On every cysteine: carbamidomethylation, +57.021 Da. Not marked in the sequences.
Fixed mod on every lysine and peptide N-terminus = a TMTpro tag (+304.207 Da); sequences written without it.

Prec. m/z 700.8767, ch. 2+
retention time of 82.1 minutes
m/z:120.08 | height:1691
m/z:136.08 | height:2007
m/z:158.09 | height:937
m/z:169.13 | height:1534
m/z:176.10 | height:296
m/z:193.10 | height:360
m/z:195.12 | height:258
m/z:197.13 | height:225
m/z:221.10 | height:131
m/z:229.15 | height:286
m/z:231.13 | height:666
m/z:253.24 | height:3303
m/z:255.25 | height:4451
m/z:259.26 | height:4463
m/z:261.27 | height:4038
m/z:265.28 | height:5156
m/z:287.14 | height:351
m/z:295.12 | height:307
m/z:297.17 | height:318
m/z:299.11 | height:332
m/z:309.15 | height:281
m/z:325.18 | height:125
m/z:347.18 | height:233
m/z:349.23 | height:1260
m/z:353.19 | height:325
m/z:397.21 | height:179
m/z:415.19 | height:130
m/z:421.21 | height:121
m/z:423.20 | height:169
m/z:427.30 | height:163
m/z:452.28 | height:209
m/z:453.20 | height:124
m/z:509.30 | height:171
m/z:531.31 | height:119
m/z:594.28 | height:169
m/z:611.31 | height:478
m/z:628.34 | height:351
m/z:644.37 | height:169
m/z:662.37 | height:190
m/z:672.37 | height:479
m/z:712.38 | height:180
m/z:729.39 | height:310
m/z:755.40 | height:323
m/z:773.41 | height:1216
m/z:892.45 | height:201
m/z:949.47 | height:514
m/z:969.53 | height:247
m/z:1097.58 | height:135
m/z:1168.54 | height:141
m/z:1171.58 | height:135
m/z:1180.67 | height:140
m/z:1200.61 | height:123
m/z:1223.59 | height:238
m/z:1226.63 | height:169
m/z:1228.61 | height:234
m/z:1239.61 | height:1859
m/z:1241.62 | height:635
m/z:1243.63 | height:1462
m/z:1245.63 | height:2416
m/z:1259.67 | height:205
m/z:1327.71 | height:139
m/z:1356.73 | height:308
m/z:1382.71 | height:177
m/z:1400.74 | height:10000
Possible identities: {"FGYTPVQER": "99%"}
Modifications: only the fixed ones
Chemical formula: C58[13C]7H98N14[15N]2O18
Calculated mass: 1399.7421 Da
Error: -2.3 ppm
Cleavages seen: 7 of 8
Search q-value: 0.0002
Organism: Cricetulus griseus
Residues whose order the peaks leave open: P5-V6
Annotation: y5 628.34 | y6 729.39 | y7 892.45 | y8 949.47 | b1 452.28 | b2 509.30 | b3 672.37 | b4 773.41 | b6 969.53 | b7 1097.58 | b8 1226.63 | y1-NH3 158.09 | y2-NH3 287.14 | y3-NH3 415.19 | y5-NH3 611.31 | b4-H2O 755.40 | a3 644.37 | precursor 1400.74 | imm. F 120.08 | imm. Y 136.08

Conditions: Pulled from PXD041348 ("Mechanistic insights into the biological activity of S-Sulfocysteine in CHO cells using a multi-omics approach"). Material from Cricetulus griseus was analysed. Peptides were generated by digestion with trypsin. The experiment used timsTOF Pro as its mass spectrometer.